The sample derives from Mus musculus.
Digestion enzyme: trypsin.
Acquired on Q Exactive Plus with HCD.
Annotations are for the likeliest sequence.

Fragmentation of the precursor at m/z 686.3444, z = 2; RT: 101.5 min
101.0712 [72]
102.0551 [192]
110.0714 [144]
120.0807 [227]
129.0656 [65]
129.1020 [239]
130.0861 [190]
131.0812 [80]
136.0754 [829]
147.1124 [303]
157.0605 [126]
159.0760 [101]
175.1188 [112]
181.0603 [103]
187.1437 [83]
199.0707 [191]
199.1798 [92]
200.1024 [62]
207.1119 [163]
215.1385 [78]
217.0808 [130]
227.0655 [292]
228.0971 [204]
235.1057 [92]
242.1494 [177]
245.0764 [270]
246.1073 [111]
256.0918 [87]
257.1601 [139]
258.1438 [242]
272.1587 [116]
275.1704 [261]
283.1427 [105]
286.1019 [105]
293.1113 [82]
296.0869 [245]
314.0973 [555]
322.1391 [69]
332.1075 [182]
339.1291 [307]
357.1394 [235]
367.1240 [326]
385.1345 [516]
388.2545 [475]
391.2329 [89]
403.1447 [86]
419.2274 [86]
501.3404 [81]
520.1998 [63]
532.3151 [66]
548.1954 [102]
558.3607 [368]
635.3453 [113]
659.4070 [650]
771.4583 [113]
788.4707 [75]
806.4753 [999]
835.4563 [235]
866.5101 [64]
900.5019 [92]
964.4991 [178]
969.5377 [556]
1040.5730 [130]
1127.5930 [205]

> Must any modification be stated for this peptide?
No, none.

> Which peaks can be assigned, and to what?
147.1124  y1+ +K
275.1704  y2+ +Q
388.2545  y3+ +L
501.3404  y4+ +I
558.3607  y5+ +G
659.4070  y6+ +T
806.4753  y7+ +F
969.5377  y8+ +Y
1040.5730  y9+ +A
245.0764  b2+ +ED
332.1075  b3+ +S
403.1447  b4+ +A
129.1020  y1-H2O+
130.0861  y1-NH3+
257.1601  y2-H2O+
258.1438  y2-NH3+
788.4707  y7-H2O+
227.0655  b2-H2O+
314.0973  b3-H2O+
385.1345  b4-H2O+
548.1954  b5-H2O+
102.0551  a1+
217.0808  a2+
131.0812  internal SA-CO
159.0760  internal SA
207.1119  internal AY-CO
235.1057  internal AY
242.1494  internal LQ
272.1587  internal TGI
322.1391  internal SAY
419.2274  internal FTGI
101.0712  Imm-Q
120.0807  Imm-F
136.0754  Imm-Y

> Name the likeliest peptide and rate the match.
EDSAYFTGILQK, almost certain, 99%

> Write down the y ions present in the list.
y1, y2, y3, y4, y5, y6, y7, y8 and y9.

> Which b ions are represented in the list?
b2, b3 and b4.

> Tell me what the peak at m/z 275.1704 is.
Identity of m/z 275.1704: y2+ - the last 2 residues (QK), charge 1+.